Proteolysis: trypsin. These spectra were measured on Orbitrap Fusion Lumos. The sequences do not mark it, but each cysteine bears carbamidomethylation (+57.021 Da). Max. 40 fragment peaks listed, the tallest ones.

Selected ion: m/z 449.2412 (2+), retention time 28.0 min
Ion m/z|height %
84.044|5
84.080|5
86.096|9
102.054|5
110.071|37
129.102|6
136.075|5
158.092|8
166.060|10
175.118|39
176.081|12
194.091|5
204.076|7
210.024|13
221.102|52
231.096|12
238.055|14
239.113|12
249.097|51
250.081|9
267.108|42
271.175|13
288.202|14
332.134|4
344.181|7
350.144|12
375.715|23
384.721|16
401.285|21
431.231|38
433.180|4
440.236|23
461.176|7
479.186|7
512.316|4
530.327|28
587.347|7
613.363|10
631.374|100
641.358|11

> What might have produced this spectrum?
EHTEILR (secure)

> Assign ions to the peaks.
175.118 -> y1 +R, 288.202 -> y2 +L, 401.285 -> y3 +I, 530.327 -> y4 +E, 631.374 -> y5 +T, 384.721 -> y6++ +H, 267.108 -> b2 +EH, 158.092 -> y1-NH3, 271.175 -> y2-NH3, 512.316 -> y4-H2O, 613.363 -> y5-H2O, 375.715 -> y6-H2O++, 249.097 -> b2-H2O, 350.144 -> b3-H2O, 479.186 -> b4-H2O, 102.054 -> a1, 239.113 -> a2, 440.236 -> precursor-H2O++, 231.096 -> int TE, 344.181 -> int TEI, 84.044 -> imm. E-H2O, 86.096 -> imm. L/I, 110.071 -> imm. H

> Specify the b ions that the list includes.
b2.